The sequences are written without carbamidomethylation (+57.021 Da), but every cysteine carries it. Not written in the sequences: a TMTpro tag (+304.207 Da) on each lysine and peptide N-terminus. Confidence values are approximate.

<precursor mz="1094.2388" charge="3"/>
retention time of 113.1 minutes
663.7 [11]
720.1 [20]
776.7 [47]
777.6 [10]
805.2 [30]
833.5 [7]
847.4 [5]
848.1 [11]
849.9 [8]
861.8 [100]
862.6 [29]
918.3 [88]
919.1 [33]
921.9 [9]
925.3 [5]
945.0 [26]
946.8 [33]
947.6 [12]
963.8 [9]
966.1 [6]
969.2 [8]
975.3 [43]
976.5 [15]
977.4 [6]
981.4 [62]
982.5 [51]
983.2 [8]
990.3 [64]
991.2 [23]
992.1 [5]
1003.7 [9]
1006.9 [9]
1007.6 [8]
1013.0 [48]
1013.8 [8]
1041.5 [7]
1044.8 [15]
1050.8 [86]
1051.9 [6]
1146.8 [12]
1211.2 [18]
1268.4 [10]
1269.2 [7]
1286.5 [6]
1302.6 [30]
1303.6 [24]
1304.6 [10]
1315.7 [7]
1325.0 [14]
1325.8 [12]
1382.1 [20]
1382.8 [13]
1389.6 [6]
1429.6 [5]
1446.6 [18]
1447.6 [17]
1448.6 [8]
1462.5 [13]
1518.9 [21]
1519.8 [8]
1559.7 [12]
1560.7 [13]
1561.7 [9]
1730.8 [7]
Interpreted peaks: b8(2+) 663.7, b9(2+) 720.1, b10(2+) 776.7, b11(2+) 805.2, b4 833.5, b12(2+) 861.8, b13(2+) 918.3, b14(2+) 946.8, b23(3+) 975.3, y8 or b15(2+) 990.3, b24(3+) 1013.0, b20(2+) 1268.4, y11 1302.6, y11 isotope 1303.6, b21-H2O(2+) 1315.7, b21(2+) 1325.0, b22(2+) 1382.1, y12 1389.6, y13-NH3 1429.6, y13 1446.6, y13 isotope 1447.6, y14 1559.7, y14 isotope 1560.7
Possible identities:
1) HYLDQLNHILGILGSPSQEDLNCIIN, 99%
PTMs: only the fixed ones
Calculated monoisotopic mass: 3279.6883 Da
Bond coverage: 14 of 25
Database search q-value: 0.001
Neutral mass: 3279.695 Da
Specificity: one end was not made by the enzyme

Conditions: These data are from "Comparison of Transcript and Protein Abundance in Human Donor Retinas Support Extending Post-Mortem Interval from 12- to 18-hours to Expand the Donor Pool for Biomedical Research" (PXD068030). Sample from Homo sapiens. Conditions of this sample: material: retina (macular punch inferior to fovea); mixed in multiplex: post-mortem interval 12 h and 18 h, 7 donors; fraction: high pH fraction 35% acetonitrile. Protease: trypsin. MS instrument: Orbitrap Eclipse | fragmentation: CID. Fragment m/z values are accurate only to about 0.5.